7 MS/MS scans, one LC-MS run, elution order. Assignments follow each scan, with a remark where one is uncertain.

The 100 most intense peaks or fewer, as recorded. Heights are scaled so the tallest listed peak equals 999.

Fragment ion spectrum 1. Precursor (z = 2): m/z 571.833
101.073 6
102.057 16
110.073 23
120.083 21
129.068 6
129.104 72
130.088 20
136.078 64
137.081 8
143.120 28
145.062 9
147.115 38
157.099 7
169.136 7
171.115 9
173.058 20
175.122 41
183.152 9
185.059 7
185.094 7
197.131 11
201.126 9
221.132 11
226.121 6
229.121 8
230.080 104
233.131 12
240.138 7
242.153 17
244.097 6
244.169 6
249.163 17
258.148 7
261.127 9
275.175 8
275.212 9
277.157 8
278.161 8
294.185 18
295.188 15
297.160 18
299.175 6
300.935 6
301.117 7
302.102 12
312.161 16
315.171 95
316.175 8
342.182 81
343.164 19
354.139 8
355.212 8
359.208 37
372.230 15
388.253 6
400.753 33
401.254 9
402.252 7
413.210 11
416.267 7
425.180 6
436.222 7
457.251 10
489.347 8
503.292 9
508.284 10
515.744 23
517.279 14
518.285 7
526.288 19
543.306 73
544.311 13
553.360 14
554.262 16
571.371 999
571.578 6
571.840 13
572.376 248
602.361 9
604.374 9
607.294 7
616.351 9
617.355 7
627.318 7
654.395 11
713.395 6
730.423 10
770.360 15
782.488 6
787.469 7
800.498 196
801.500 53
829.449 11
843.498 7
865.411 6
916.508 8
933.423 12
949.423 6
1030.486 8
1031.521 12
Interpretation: N[+0.9840]GGIPVDTLKK - 0.98
Modifications: deamidation on N1 | Formula: C50H87N13O17 | Calculated mass: 1141.6343 Da | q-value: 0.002 | Protein match: DNA topoisomerase 4 subunit B (parE, A0AAW9K0Z8) | Neutral mass: 1141.651 Da
Labelled peaks: y7 = 800.498 | b3 = 230.080 | a4 = 315.171 | y1-H2O = 129.104 | y7 13C = 801.500 | y1 = 147.115 | y7^2+ = 400.753 | y1-NH3 = 130.088 | b2 = 173.058 | b4 = 343.164 | int(PVD) = 312.161 | int(PVDTLK) = 654.395 | int(PVDT) = 413.210 | y2 = 275.212 | a2 = 145.062 | y7^2+ 13C = 401.254 | y5 = 604.374 | a4 13C = 316.175 | y4 = 489.347 | y7-H2O = 782.488

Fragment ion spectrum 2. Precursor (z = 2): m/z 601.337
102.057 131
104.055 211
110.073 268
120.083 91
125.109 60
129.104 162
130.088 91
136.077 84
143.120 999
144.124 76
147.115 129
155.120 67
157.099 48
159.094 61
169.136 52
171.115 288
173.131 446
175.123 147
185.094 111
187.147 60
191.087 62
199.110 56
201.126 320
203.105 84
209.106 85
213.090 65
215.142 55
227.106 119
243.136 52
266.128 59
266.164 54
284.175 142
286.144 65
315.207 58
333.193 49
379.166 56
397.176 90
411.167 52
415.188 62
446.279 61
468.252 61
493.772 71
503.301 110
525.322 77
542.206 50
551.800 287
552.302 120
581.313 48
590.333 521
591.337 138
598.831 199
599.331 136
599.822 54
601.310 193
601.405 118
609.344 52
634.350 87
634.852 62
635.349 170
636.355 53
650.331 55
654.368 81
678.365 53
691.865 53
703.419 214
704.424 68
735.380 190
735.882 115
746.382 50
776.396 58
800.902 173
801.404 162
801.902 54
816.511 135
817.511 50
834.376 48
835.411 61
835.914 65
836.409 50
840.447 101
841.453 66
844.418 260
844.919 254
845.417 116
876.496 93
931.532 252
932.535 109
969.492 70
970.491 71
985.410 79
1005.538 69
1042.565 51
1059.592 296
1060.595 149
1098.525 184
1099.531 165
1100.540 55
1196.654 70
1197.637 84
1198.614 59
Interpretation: VPELQPDYLK - 0.85
Modifications: none | Formula: C56H88N12O17 | Calculated mass: 1200.6390 Da | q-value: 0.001 | Protein match: CAP-Gly protein (RAK27_13375, A0AAW9K871) | Neutral mass: 1200.659 Da | Peptide ends: one end was not made by the enzyme
Labelled peaks: y9^2+ = 551.800 | y5 = 635.349 | y1-H2O = 129.104 | imm(E) = 102.057 | y1 = 147.115 | y9^2+ 13C = 552.302 | y7 = 876.496 | y1-NH3 = 130.088 | imm(Y) = 136.077 | y8 = 1005.538 | y5 13C = 636.355 | a2 = 169.136 | y6-NH3 = 746.382

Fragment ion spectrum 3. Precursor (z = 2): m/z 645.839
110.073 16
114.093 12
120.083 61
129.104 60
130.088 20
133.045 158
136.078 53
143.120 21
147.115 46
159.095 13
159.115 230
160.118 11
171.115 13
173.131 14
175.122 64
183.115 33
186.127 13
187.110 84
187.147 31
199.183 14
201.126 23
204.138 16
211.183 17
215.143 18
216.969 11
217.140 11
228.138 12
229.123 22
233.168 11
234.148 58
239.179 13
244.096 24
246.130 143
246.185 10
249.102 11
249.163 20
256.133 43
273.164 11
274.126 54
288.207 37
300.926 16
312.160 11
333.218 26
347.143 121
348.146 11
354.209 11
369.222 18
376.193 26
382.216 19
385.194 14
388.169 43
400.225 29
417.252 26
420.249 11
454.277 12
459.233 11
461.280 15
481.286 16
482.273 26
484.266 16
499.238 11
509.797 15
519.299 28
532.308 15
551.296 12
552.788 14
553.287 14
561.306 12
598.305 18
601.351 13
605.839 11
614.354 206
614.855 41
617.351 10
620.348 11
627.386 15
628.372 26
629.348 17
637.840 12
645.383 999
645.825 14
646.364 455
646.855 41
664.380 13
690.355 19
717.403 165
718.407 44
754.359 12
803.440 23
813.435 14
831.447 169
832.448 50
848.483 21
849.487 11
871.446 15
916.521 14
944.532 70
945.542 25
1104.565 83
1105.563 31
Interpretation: SVC[+57.0215]INPTWVSK - 0.99
Modifications: carbamidomethylation on C3 | Formula: C57H91N15O17S | Calculated mass: 1289.6438 Da | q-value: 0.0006 | Protein match: Deoxyribose-phosphate aldolase (deoC, A0AAW9JNJ1) | Neutral mass: 1289.663 Da | Peptide ends: one end was not made by the enzyme
Labelled peaks: a2 = 159.115 | y7 = 831.447 | y6 = 717.403 | imm(C(cam)) = 133.045 | b3 = 347.143 | b2 = 187.110 | y9 = 1104.565 | y8 = 944.532 | y1-H2O = 129.104 | y2 = 234.148 | y7 13C = 832.448 | y1 = 147.115 | y6 13C = 718.407 | int(C[+57.0215]IN) = 388.169 | y9 13C = 1105.563 | y4 = 519.299 | y3 = 333.218 | y8 13C = 945.542 | y1-NH3 = 130.088 | int(PTW) = 385.194 | y9^2+ = 552.788 | y9^2+ 13C = 553.287 | y7-H2O = 813.435 | imm(W) = 159.095 | b7-H2O = 754.359 | int(NPTW) = 499.238 | y5 = 620.348 | b3 13C = 348.146 | a2 13C = 160.118

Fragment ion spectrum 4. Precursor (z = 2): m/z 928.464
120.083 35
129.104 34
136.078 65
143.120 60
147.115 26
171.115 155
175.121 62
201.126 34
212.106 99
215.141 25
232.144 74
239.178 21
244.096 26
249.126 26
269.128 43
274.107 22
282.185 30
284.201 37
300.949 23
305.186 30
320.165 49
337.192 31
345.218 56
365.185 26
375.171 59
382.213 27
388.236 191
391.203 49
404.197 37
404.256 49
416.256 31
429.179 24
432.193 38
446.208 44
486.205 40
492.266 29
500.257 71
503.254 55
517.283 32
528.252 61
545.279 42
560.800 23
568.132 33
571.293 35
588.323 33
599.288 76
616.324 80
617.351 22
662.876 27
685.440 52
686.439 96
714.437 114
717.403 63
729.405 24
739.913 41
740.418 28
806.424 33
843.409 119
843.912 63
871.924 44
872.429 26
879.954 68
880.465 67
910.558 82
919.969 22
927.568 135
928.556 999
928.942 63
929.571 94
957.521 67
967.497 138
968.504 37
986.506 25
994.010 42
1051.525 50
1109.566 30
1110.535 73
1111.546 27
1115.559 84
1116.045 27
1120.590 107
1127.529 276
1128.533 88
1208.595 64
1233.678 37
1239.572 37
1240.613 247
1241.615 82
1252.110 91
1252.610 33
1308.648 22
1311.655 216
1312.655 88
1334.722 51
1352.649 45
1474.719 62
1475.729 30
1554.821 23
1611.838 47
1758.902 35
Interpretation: TFAAILEN[+0.9840]YQQADGSVK - 0.60
Neutral mass: 1854.913 Da
Labelled peaks: imm(Y) = 136.078 | b3 = 320.165 | b4 = 391.203 | y12 = 1352.649 | y11 = 1239.572 | imm(F) = 120.083 | y1-H2O = 129.104 | y1 = 147.115 | b2 = 249.126

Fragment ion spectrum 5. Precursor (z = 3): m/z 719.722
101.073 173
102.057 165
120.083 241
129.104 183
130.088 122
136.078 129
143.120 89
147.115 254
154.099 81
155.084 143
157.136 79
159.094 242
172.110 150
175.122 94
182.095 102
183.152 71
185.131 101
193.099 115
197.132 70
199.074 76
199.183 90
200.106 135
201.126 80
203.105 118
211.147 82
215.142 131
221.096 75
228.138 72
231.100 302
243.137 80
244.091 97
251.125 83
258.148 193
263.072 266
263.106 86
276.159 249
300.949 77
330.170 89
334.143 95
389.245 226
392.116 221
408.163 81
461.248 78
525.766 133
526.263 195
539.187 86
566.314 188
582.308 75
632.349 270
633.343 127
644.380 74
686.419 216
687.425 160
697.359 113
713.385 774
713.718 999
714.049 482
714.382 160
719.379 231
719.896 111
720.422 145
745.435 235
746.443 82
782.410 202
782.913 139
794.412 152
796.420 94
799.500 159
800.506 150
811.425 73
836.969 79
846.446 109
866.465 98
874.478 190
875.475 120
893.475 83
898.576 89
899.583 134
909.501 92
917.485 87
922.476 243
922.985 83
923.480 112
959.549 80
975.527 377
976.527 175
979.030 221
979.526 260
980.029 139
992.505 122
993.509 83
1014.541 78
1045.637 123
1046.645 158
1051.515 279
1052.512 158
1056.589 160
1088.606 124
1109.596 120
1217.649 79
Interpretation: QALNRPMQELTELGWIEK at M+1 - 0.99
Modifications: none | Formula: C95H154N26O29S | Calculated mass: 2155.1096 Da | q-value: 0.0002 | Protein match: MarR family transcriptional regulator (RAK27_02490, A0AAW9K268) | Neutral mass: 2156.144 Da (M+1 peak)
Labelled peaks: precursor-H2O^3+ 13C = 713.718 | precursor-H2O^3+ = 713.385 | precursor-H2O^3+ 13C2 = 714.049 | y8 = 975.527 | int(TE) = 231.100 | b9-NH3 = 1051.515 | y5 = 632.349 | y16^2+ 13C = 979.526 | y1 = 147.115 | y2 = 276.159 | y15^2+ = 922.476 | imm(W) = 159.094 | y6 = 745.435 | y3 = 389.245 | y16^2+ = 979.030 | b14-H2O^2+ = 782.410 | b9-NH3^2+ = 526.263 | y2-H2O = 258.148 | y7 = 874.478 | b5-NH3 = 566.314 | y1-H2O = 129.104 | y8 13C = 976.527 | a1 = 101.073 | imm(E) = 102.057 | precursor-H2O^3+ 13C3 = 714.382 | b9-NH3 13C = 1052.512 | b7-NH3 = 794.412 | a2 = 172.110 | b14-H2O^2+ 13C = 782.913 | y16^2+ 13C2 = 980.029 | b2 = 200.106 | b9-H2O^2+ = 525.766 | int(LT) = 215.142 | y9 = 1088.606 | y1-NH3 = 130.088 | y7 13C = 875.475 | int(TE-CO) = 203.105 | b12-H2O^2+ = 697.359 | y15^2+ 13C2 = 923.480 | b2-H2O = 182.095 | int(AL) = 185.131 | y15^2+ 13C = 922.985 | y6 13C = 746.443 | int(EL) = 243.137 | int(AL-CO) = 157.136 | y10 = 1217.649 | b8-H2O^2+ = 461.248 | y17^2+ = 1014.541 | b10-H2O^2+ = 582.308 | b7 = 811.425 | int(LN) = 228.138 | int(LT-H2O) = 197.132

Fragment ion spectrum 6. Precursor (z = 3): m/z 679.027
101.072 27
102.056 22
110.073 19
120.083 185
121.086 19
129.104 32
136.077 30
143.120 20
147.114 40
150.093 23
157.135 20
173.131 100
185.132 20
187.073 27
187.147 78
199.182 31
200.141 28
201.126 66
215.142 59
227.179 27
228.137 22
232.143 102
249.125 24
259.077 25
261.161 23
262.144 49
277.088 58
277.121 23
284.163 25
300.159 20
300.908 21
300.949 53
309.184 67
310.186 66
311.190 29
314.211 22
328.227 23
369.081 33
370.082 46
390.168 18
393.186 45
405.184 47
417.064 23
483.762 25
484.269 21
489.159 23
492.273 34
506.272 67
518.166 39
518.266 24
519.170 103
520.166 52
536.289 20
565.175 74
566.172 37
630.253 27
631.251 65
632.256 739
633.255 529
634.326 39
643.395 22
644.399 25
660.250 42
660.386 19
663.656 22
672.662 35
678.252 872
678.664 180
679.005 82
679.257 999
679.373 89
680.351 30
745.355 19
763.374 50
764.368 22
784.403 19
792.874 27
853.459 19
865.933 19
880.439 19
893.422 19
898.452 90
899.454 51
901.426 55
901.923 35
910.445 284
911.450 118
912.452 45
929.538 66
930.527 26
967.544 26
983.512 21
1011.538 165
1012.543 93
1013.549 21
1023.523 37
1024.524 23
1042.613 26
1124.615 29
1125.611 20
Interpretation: GEVLHFTNLIFEQLMDK at M+1 - 0.99
Modifications: none | Formula: C93H144N22O27S | Calculated mass: 2033.0292 Da | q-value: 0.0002 | Protein match: ATP-dependent helicase/nuclease subunit A (addA, A0AAW9JRN0) | Neutral mass: 2034.059 Da (M+1 peak)
Labelled peaks: y7 = 910.445 | imm(F) = 120.083 | b9 = 1011.538 | y7 13C = 911.450 | b9 13C = 1012.543 | b8 = 898.452 | y4 = 506.272 | b8 13C = 899.454 | y6 = 763.374 | y2 = 262.144 | int(FEQ) = 405.184 | y7 13C2 = 912.452 | y3 = 393.186 | y1 = 147.114 | y5 = 634.326 | y8 = 1023.523 | y1-H2O = 129.104 | b10 = 1124.615 | imm(Q) = 101.072 | b2 = 187.073 | int(IFEQ) = 518.266 | y8 13C = 1024.524 | imm(E) = 102.056 | b9 13C2 = 1013.549 | b10 13C = 1125.611 | b5 = 536.289 | b8-H2O = 880.439 | y6-H2O = 745.355 | imm(F) 13C = 121.086 | b7 = 784.403 | y7-NH3 = 893.422 | imm(H) = 110.073

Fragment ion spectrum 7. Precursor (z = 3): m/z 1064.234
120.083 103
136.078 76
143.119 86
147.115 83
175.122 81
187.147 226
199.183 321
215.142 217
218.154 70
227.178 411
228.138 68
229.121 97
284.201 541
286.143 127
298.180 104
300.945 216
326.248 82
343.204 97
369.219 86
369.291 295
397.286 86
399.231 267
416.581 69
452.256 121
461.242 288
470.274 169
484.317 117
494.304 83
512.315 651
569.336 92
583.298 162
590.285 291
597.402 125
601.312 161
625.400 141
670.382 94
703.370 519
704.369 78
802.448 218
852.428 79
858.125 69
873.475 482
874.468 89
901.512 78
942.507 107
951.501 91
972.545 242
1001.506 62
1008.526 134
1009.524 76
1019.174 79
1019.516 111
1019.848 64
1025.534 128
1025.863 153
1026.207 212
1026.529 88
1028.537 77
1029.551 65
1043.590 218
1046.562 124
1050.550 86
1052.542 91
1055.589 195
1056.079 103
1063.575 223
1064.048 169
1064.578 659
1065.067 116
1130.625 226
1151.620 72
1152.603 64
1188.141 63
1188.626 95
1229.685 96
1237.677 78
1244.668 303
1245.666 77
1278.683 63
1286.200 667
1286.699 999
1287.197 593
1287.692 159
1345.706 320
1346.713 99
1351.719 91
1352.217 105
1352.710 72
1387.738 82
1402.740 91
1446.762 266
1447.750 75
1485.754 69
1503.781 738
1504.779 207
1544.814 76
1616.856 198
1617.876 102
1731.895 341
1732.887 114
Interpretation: TLTATMPVYLN[+0.9840]ALAGEGVHVVTVNEYLASR - 0.45; TLTATMPVYLNALAGEGVHVVTVNEYLASR at M+1 - 0.40
The extra dalton could be deamidation or an isotope peak.
Neutral mass: 3189.680 Da
Labelled peaks for the first candidate: a2 = 187.147 | b2 = 215.142 | b5-H2O = 470.274 | b6-H2O = 601.312 | b3-H2O = 298.180 | y22^2+ = 1188.626 | y9 = 1052.542 | y8 = 951.501 | y26^2+ = 1402.740 | b4-H2O = 369.219 | y20^2+ = 1050.550 | y12 = 1387.738 | y1 = 175.122 | y7 = 852.428 | imm(Y) = 136.078 | y10 = 1151.620

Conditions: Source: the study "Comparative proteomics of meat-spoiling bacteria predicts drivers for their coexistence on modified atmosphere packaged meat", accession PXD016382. Sample conditions: material: bacterial cells; medium: meat simulation medium; time: exponential growth phase. Proteolysis was carried out with trypsin. Spectra were acquired by HCD fragmentation; the instrument was Q Exactive HF-X.